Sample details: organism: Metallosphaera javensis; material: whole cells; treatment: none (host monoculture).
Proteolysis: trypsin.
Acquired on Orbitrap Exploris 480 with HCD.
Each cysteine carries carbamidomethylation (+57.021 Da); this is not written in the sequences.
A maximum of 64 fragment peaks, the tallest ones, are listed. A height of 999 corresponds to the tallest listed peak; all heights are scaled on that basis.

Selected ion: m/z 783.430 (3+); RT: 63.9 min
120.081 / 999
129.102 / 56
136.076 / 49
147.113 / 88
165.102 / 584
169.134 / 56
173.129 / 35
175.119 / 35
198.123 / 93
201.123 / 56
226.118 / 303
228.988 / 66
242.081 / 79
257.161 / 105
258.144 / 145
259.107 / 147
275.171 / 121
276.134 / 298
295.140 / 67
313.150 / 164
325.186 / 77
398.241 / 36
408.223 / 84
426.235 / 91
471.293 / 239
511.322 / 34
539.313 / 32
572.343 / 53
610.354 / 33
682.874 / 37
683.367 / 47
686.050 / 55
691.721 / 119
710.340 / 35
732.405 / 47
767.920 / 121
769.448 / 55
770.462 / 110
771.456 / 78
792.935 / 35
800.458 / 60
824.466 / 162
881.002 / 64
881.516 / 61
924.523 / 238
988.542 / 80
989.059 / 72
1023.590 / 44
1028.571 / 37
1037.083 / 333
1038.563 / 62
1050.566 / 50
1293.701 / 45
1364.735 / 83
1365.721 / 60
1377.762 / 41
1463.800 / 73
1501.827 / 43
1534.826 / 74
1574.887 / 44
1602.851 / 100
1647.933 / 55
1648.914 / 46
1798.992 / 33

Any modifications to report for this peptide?
No.

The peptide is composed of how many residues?
A total of 21 residues.

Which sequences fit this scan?
FQPQSILAVASRPYAFTPVQK [99%]

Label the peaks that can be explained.
Imm-F	120.081
y19++	1037.083
int(QP)	226.118
b2+	276.134
y4+	471.293
y17++	924.523
int(PQS)	313.150
y15++	824.466
b2-NH3+	259.107
y2-NH3+	258.144
y14++	767.920
y2+	275.171
y19+++	691.721
y2-H2O+	257.161
int(QP-CO)	198.123
int(PQSI)	426.235
y1+	147.113
y12+	1364.735
y18++	988.542
int(PVQ)	325.186
y14+	1534.826
y13+	1463.800
int(PQS-H2O)	295.140
y16++	881.002
b10-NH3+	1038.563
y1-H2O+	129.102
int(SI)	201.123
y15+	1647.933
y5+	572.343
y9+	1050.566
Imm-Y	136.076
y13++	732.405
y11+	1293.701
b13-H2O+	1377.762
b19-H2O++	1028.571
y12++	682.874
int(SI-CO)	173.129
int(PQSILA)	610.354